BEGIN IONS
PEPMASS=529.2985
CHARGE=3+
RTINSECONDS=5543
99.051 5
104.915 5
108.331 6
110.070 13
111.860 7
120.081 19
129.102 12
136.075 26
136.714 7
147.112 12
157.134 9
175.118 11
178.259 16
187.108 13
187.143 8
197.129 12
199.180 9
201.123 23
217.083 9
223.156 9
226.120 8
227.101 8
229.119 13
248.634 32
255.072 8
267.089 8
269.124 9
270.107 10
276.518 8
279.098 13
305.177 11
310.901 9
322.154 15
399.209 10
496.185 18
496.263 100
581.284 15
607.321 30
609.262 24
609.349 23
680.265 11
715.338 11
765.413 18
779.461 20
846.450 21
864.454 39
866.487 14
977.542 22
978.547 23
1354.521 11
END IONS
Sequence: HLIQDLSGLLPHSR (confidence 99%)
Elemental formula: C70H116N22O20 | Calculated monoisotopic mass: 1584.8736 Da | Precursor error: +0.0 ppm | Backbone bonds with an ion: 8 of 13
Fragment assignments: 175.12 (y1), 399.21 (y3), 496.26 (y4), 248.63 (y4++), 609.35 (y5), 305.18 (y5++), 779.46 (y7), 866.49 (y8), 607.32 (b5), 864.45 (b8), 977.54 (b9), 846.45 (b8-H2O), 223.16 (a2), 201.12 (int LS), 229.12 (int DL), 322.15 (int PHS), 110.07 (H immonium), 978.55 (b9 isotope)

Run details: The enzyme used for digestion was trypsin. Dissociation method: HCD.